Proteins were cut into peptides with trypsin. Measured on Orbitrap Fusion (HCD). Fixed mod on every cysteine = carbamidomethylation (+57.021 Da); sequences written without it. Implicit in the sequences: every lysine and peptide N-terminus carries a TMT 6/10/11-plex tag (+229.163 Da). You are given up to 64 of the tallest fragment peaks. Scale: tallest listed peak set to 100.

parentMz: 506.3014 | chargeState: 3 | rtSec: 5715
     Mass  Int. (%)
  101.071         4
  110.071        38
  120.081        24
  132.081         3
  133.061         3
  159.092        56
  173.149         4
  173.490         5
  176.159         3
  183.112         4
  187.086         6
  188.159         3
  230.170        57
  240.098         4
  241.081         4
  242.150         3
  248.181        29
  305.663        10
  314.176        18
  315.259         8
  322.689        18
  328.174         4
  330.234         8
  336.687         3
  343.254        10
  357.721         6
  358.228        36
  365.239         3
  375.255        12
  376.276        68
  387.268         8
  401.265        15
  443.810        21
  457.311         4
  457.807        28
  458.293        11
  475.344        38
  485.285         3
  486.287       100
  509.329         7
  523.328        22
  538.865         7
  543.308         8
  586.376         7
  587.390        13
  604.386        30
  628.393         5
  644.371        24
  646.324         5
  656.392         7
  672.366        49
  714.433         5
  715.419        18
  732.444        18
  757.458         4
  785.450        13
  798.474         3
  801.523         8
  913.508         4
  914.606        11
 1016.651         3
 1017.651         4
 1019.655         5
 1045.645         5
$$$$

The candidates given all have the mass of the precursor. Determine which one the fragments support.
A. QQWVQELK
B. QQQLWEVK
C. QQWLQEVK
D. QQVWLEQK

Answer: C
Matched b and y ions by option: 4 for A, 6 for B, 9 for C and 3 for D.

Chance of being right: 99%
Peak identities:
* 101.071 = immonium Q
* 159.092 = immonium W
* 230.170 = intact tag
* 242.150 = int(LQ)
* 330.234 = a1
* 357.721 = y4-H2O^2
* 358.228 = b1
* 376.276 = y1
* 458.293 = a2
* 475.344 = y2
* 486.287 = b2
* 586.376 = y3-H2O
* 604.386 = y3
* 644.371 = a3
* 672.366 = b3
* 714.433 = y4-H2O
* 715.419 = y4-NH3
* 732.444 = y4
* 757.458 = a4
* 785.450 = b4
* 913.508 = b5